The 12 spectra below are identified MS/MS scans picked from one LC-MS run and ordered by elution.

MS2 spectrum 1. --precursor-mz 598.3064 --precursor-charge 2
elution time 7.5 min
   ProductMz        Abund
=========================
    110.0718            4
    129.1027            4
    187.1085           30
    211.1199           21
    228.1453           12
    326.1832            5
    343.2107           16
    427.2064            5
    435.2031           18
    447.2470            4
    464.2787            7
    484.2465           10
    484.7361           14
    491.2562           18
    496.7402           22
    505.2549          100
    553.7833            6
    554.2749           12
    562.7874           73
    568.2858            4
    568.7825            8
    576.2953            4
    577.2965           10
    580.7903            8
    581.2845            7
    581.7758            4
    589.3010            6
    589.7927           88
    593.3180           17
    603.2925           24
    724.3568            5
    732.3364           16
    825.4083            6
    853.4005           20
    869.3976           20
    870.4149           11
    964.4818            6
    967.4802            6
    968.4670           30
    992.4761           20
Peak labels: y2 +PA = 187.1085, y3 +R = 343.2107, y5 +ME = 603.2925, y6 +E = 732.3364, y7 +H = 869.3976, y7++ = 435.2031, y8 +V = 968.4670, y8++ = 484.7361, y9++ +R = 562.7874, b2 +AR = 228.1453, b4 +VH = 464.2787, b5 +E = 593.3180, b6 +M = 724.3568, b7 +E = 853.4005, b7++ = 427.2064, b8++ +R = 505.2549, b9++ +P = 553.7833, y3-NH3 = 326.1832, y9-NH3++ = 554.2749, b2-NH3 = 211.1199, b4-NH3 = 447.2470, b5-NH3 = 576.2953, b8-NH3 = 992.4761, b8-NH3++ = 496.7402, a7 = 825.4083, precursor-H2O++ = 589.3010, precursor-NH3++ = 589.7927, imm(H) = 110.0718
Rank 1: ARVHEMERPA (99%)
Theoretical neutral mass: 1194.5928 Da | Cleavages seen: 9 of 9 | Protein's organism: Nitratidesulfovibrio vulgaris | Measured neutral mass: 1194.598 Da

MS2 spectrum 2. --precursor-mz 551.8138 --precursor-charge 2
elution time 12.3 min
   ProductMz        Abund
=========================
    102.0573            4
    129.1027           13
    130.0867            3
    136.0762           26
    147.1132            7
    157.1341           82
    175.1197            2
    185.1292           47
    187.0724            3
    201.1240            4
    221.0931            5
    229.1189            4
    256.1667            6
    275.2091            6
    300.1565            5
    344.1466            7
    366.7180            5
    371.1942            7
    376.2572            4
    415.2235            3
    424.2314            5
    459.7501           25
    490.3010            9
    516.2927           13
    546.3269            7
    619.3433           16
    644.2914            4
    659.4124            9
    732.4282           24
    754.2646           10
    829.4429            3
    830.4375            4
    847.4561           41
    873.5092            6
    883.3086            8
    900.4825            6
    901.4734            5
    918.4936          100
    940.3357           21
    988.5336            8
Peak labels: y1 +K = 147.1132, y2 +K = 275.2091, y3 +T = 376.2572, y4 +N = 490.3010, y5 +E = 619.3433, y6 +L = 732.4282, y6++ = 366.7180, y7 +D = 847.4561, y7++ = 424.2314, y8 +A = 918.4936, y8++ = 459.7501, y9++ +L = 516.2927, b2 +AL = 185.1292, b3 +A = 256.1667, b4 +D = 371.1942, y1-H2O = 129.1027, y1-NH3 = 130.0867, y7-H2O = 829.4429, y7-H2O++ = 415.2235, y8-H2O = 900.4825, y8-NH3 = 901.4734, a2 = 157.1341, AD internal = 187.0724, DL-CO internal = 201.1240, DL internal = 229.1189, LAD internal = 300.1565
Rank 1: ALADLENTKK (99%)
Theoretical neutral mass: 1101.6030 Da | Cleavages seen: 9 of 9 | Protein's organism: Nitratidesulfovibrio vulgaris | Measured neutral mass: 1101.613 Da

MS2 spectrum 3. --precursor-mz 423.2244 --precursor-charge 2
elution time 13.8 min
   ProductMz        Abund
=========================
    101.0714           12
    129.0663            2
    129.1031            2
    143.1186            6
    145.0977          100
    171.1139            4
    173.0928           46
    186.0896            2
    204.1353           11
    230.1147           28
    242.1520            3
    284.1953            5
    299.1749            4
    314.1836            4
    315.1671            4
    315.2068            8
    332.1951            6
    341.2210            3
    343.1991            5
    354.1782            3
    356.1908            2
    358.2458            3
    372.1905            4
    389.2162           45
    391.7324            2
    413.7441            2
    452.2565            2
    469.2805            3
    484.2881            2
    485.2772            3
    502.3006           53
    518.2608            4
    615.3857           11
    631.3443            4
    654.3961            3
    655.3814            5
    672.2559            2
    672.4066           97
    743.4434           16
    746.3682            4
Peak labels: y4 = 518.2608, y5 +I = 631.3443, y6 +D = 746.3682
Rank 1: VDIVEDR (85%) or VDIEVDR (5%)
Theoretical neutral mass: 844.4290 Da | Cleavages seen: 3 of 6 | Protein's organism: Methanococcus maripaludis | Measured neutral mass: 844.434 Da
Probable co-eluting peptide: TAGLLGQGK (2+), giving b2 = 173.0928, y2 = 204.1353, b3 = 230.1147, y3 = 332.1951, b4 = 343.1991, y4 = 389.2162, y5 = 502.3006, y6 = 615.3857, y7 = 672.4066, y8 = 743.4434

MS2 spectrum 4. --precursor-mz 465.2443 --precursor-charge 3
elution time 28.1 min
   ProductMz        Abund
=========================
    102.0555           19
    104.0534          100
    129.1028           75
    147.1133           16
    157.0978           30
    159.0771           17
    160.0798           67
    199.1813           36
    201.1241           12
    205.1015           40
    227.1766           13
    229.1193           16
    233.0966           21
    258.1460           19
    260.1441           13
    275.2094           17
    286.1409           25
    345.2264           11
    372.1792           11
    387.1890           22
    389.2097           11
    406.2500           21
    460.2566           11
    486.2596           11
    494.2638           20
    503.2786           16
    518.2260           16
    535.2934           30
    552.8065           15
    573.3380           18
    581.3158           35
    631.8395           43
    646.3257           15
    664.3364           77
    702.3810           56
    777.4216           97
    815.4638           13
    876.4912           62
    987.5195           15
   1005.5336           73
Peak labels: y1 +K = 147.1133, y2 +K = 275.2094, y3 +M = 406.2500, y4 +E = 535.2934, y5 +E = 664.3364, y6 +L = 777.4216, y6++ = 389.2097, y7 +V = 876.4912, y8 +E = 1005.5336, y9++ +V = 552.8065, y10++ +G = 581.3158, y11++ +T = 631.8395, b2 +MT = 233.0966, b5 +GVE = 518.2260, y1-H2O = 129.1028, y5-H2O = 646.3257, y8-H2O = 987.5195, y8-H2O++ = 494.2638, a2 = 205.1015, GV internal = 157.0978, TG internal = 159.0771, VE-CO internal = 201.1241, VE internal = 229.1193, TGV internal = 258.1460, MK internal = 260.1441, GVE internal = 286.1409, LEE internal = 372.1792, TGVE internal = 387.1890, imm(E) = 102.0555, imm(M) = 104.0534
Rank 1: MTGVEVLEEMKK (99%)
Theoretical neutral mass: 1392.6993 Da | Cleavages seen: 11 of 11 | Protein's organism: Nitratidesulfovibrio vulgaris | Measured neutral mass: 1392.711 Da

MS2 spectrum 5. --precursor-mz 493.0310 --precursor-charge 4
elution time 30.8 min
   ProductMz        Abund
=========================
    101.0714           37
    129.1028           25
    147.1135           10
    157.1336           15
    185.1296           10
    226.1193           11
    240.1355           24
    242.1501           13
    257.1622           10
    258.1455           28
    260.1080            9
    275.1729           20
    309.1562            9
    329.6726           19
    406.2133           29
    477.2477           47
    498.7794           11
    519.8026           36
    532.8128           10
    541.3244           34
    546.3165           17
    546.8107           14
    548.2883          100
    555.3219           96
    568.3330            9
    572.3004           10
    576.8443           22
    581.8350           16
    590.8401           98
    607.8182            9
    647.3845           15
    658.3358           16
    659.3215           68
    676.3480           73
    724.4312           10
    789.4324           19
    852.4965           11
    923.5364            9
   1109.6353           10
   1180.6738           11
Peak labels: y1 +K = 147.1135, y2 +Q = 275.1729, y3 +M = 406.2133, y4 +A = 477.2477, y5 +A = 548.2883, y6 +Q = 676.3480, y7 +L = 789.4324, b2 +KE = 258.1455, b4++ +KP = 242.1501, b6 +QL = 724.4312, b10++ = 519.8026, b11 +A = 1109.6353, b11++ = 555.3219, b12 +A = 1180.6738, b12++ = 590.8401, b13++ +L = 647.3845, y1-H2O = 129.1028, y2-H2O = 257.1622, y6-NH3 = 659.3215, b2-H2O = 240.1355, b11-H2O++ = 546.3165, b11-NH3++ = 546.8107, b12-H2O++ = 581.8350, AL-CO internal = 157.1336, AL internal = 185.1296, PQ internal = 226.1193, MQ internal = 260.1080, imm(Q) = 101.0714
Rank 1: KEKPQLGSLGAALQAAMQK (99%)
Theoretical neutral mass: 1968.0826 Da | Cleavages seen: 12 of 18 | Protein's organism: Nitratidesulfovibrio vulgaris | Measured neutral mass: 1968.095 Da

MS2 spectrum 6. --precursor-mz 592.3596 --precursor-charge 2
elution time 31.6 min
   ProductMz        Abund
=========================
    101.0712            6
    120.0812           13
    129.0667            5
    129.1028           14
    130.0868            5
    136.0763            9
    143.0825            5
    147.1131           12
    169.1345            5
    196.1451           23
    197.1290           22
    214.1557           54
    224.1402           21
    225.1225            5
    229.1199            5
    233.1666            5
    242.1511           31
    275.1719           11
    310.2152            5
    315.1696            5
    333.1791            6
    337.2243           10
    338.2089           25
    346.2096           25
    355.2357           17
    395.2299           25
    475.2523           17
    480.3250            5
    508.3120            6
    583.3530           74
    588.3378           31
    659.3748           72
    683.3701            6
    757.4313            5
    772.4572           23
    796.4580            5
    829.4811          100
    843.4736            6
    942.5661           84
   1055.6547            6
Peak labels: y1 +K = 147.1131, y3 +GA = 275.1719, y4 +A = 346.2096, y5 +E = 475.2523, y6 +L = 588.3378, y7 +A = 659.3748, y8 +L = 772.4572, y9 +G = 829.4811, y10 +L = 942.5661, y11 +L = 1055.6547, b2 +QL = 242.1511, b3 +L = 355.2357, y1-H2O = 129.1028, y1-NH3 = 130.0868, b2-H2O = 224.1402, b2-NH3 = 225.1225, b3-H2O = 337.2243, b3-NH3 = 338.2089, b4-NH3 = 395.2299, b5-NH3 = 508.3120, a1 = 101.0712, a2 = 214.1557, precursor-H2O++ = 583.3530, AG internal = 129.0667
Rank 1: QLLGLALEAGAK (99%)
Theoretical neutral mass: 1182.6972 Da | Cleavages seen: 10 of 11 | Protein's organism: Nitratidesulfovibrio vulgaris | Measured neutral mass: 1182.705 Da

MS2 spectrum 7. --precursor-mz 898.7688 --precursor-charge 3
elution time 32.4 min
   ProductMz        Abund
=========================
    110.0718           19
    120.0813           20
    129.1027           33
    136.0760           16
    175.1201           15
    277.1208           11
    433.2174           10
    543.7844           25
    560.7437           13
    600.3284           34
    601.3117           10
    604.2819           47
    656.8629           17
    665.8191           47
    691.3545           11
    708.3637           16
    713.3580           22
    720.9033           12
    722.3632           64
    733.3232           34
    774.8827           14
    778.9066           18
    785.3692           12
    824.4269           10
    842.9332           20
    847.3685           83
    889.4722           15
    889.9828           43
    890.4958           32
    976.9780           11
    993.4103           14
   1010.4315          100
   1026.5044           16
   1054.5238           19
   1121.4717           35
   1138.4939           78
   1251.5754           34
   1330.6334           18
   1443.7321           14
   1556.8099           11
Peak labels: y1 +R = 175.1201, y4 +NSG = 433.2174, y6 +GN = 604.2819, y7 +E = 733.3232, y8 +N = 847.3685, y9 +Y = 1010.4315, y10 +Q = 1138.4939, y11 +L = 1251.5754, b9 = 1054.5238, b11 +FE = 1330.6334, b11++ = 665.8191, b12 +L = 1443.7321, b12++ = 722.3632, b13 +L = 1556.8099, b13++ = 778.9066, b14++ +Q = 842.9332, y9-NH3 = 993.4103, y10-NH3 = 1121.4717, y10-H2O++ = 560.7437, b12-H2O++ = 713.3580, FE internal = 277.1208, imm(F) = 120.0813, imm(Y) = 136.0760
Rank 1: EDPKRAEEVFELLQYNEGNNSGR (90%)
Theoretical neutral mass: 2693.2681 Da | Cleavages seen: 10 of 22 | Protein's organism: Nitratidesulfovibrio vulgaris | Measured neutral mass: 2693.285 Da

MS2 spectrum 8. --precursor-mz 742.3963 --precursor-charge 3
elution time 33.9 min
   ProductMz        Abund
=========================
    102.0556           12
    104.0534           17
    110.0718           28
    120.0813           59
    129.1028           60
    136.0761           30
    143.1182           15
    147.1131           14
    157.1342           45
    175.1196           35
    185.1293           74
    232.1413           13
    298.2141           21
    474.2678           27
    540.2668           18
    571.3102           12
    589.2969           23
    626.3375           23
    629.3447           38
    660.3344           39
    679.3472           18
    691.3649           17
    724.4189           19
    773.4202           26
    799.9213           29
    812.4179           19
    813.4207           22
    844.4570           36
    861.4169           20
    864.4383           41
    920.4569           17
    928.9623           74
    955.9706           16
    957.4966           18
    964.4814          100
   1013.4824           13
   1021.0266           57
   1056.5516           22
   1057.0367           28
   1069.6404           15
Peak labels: y1 +R = 175.1196, y2 +G = 232.1413, y4 +IE = 474.2678, y5 +D = 589.2969, y6 +A = 660.3344, y7 +L = 773.4202, y8 +A = 844.4570, y12++ = 679.3472, y14++ +LQ = 799.9213, y15++ +E = 864.4383, y16++ +E = 928.9623, y17++ +A = 964.4814, y18++ +L = 1021.0266, y19++ +A = 1056.5516, b2 +LA = 185.1293, b3 +L = 298.2141, b12++ = 691.3649, y16-NH3++ = 920.4569, y17-NH3++ = 955.9706, a2 = 157.1342, imm(E) = 102.0556
Rank 1: LALAEELQRQNDALADIEGR (99%)
Theoretical neutral mass: 2224.1448 Da | Cleavages seen: 14 of 19 | Protein's organism: Nitratidesulfovibrio vulgaris | Measured neutral mass: 2224.167 Da

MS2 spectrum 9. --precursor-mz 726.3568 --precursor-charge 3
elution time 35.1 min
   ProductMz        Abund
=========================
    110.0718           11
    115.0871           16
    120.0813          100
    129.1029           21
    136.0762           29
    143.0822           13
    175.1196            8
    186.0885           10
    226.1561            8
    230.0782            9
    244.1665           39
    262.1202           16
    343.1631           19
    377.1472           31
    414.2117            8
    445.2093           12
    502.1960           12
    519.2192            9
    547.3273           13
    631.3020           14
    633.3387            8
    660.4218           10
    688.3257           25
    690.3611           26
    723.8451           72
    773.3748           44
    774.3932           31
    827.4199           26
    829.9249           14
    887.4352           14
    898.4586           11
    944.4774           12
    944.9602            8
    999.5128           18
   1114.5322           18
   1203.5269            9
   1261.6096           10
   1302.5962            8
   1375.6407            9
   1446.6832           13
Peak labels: y2 +PK = 244.1665, y7 = 633.3387, y8 +G = 690.3611, y9 +H = 827.4199, y9++ = 414.2117, y10 +A = 898.4586, y11 +T = 999.5128, y12 +D = 1114.5322, y13 +F = 1261.6096, y13++ = 631.3020, y14 +N = 1375.6407, y14++ = 688.3257, y15 +A = 1446.6832, y15++ = 723.8451, y16++ +V = 773.3748, y17++ +L = 829.9249, y18++ +D = 887.4352, b2 +AA = 143.0822, b5 +FND = 519.2192, y1-H2O = 129.1029, y2-H2O = 226.1561, b5-NH3 = 502.1960, a2 = 115.0871, AN internal = 186.0885, ND internal = 230.0782, FN internal = 262.1202, NDL internal = 343.1631, FND internal = 377.1472, imm(H) = 110.0718, imm(F) = 120.0813
Rank 1: AAFNDLVANFDTAHGGFGGAPK (99%)
Theoretical neutral mass: 2176.0338 Da | Cleavages seen: 14 of 21 | Protein's organism: Nitratidesulfovibrio vulgaris | Measured neutral mass: 2176.049 Da

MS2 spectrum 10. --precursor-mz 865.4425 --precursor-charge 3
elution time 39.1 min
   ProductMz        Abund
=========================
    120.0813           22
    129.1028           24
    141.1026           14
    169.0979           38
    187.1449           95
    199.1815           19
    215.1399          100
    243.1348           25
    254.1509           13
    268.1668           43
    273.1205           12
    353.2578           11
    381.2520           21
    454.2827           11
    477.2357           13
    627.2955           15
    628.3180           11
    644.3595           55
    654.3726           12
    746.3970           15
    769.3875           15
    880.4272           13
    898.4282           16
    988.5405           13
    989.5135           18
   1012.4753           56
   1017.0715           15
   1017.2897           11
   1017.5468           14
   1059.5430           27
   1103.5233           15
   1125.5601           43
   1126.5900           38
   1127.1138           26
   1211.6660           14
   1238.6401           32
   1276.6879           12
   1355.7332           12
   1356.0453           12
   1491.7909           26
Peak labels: y4 = 454.2827, y7 +DAE = 769.3875, y8 +E = 898.4282, y9 +N = 1012.4753, y10 +I = 1125.5601, y11 +I = 1238.6401, y14 +PGV = 1491.7909, y14++ = 746.3970, y20++ = 1059.5430, b2 +TL = 215.1399, b4 +FD = 477.2357, b10 = 1103.5233, y1-H2O = 129.1028, y8-H2O = 880.4272, a2 = 187.1449, PGV internal = 254.1509, PNGLMN internal = 627.2955, imm(F) = 120.0813
Rank 1: TLFDPNGLMNPGVIINEDAEAHVK (90%)
Theoretical neutral mass: 2593.2846 Da | Cleavages seen: 9 of 23 | Protein's organism: Nitratidesulfovibrio vulgaris | Measured neutral mass: 2593.306 Da

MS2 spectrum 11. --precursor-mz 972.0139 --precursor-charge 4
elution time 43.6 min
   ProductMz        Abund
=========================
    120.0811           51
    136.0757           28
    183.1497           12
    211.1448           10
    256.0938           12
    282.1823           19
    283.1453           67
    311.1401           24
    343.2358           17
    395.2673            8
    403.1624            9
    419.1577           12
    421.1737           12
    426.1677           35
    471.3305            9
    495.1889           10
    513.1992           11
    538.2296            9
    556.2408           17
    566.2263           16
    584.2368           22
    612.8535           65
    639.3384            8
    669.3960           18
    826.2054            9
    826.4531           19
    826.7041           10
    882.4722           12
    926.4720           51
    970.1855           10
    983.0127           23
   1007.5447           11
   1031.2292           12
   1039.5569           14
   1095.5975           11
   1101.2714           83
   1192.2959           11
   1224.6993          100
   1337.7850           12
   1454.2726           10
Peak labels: y3 +PVK = 343.2358, y4 +K = 471.3305, y12 = 1224.6993, y12++ = 612.8535, y13 +L = 1337.7850, y13++ = 669.3960, y28++ = 1454.2726, y29+++ +I = 1007.5447, y30+++ +A = 1031.2292, y32+++ +PL = 1101.2714, y35+++ +DSA = 1192.2959, b2 +FY = 311.1401, b3 +D = 426.1677, b4 +S = 513.1992, b5 +A = 584.2368, b4-H2O = 495.1889, b5-H2O = 566.2263, a2 = 283.1453, a5 = 556.2408, PL-CO internal = 183.1497, PL internal = 211.1448, APL internal = 282.1823, PLAI internal = 395.2673, PLAIED internal = 639.3384, imm(F) = 120.0811, imm(Y) = 136.0757
Rank 1: FYDSAPLAIEDVLNGRIDAAGMDILPAEDAAAKKPVK (90%)
Theoretical neutral mass: 3884.0030 Da | Cleavages seen: 11 of 36 | Protein's organism: Nitratidesulfovibrio vulgaris | Measured neutral mass: 3884.026 Da

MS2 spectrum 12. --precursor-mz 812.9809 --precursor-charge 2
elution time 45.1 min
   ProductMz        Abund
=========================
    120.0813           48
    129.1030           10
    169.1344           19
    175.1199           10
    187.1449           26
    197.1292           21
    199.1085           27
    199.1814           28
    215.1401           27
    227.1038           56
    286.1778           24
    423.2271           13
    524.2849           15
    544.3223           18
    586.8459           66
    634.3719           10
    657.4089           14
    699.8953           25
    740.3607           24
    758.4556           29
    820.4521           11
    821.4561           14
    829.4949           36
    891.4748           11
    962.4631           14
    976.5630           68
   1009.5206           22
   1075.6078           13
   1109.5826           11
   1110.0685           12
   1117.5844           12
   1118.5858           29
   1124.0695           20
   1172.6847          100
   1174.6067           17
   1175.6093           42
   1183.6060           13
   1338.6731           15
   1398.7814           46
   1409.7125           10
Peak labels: y1 +R = 175.1199, y5 = 544.3223, y6 +I = 657.4089, y7 +T = 758.4556, y8 +A = 829.4949, y9 +F = 976.5630, y11 +PV = 1172.6847, y11++ = 586.8459, y13 +PE = 1398.7814, y13++ = 699.8953, a2 = 199.1814, PV-CO internal = 169.1344, PV internal = 197.1292, PE-CO internal = 199.1085, PE internal = 227.1038, PEPV internal = 423.2271, imm(F) = 120.0813
Rank 1: IIPEPVFATILQAGR (99%)
Theoretical neutral mass: 1623.9348 Da | Cleavages seen: 8 of 14 | Protein's organism: Nitratidesulfovibrio vulgaris | Measured neutral mass: 1623.947 Da
Probable co-eluting peptide: TLAYGPEAWFGAALR (2+), giving b2 = 215.1401, b3 = 286.1778, y6 = 634.3719, y7 = 820.4521, y10 = 1117.5844, y11 = 1174.6067

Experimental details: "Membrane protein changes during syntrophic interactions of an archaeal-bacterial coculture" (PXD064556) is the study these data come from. The study's record names Nitratidesulfovibrio vulgaris str. Hildenborough and Methanococcus maripaludis S2. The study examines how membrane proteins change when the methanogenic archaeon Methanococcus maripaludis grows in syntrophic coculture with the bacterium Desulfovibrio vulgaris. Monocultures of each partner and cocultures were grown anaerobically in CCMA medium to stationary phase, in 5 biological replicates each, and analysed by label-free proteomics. Conditions of this sample: material: whole cells; medium: CCMA medium, anaerobic, 37 °C; time: stationary phase. Enzyme: trypsin. Precursors were fragmented using HCD; instrument: Orbitrap Exploris 480.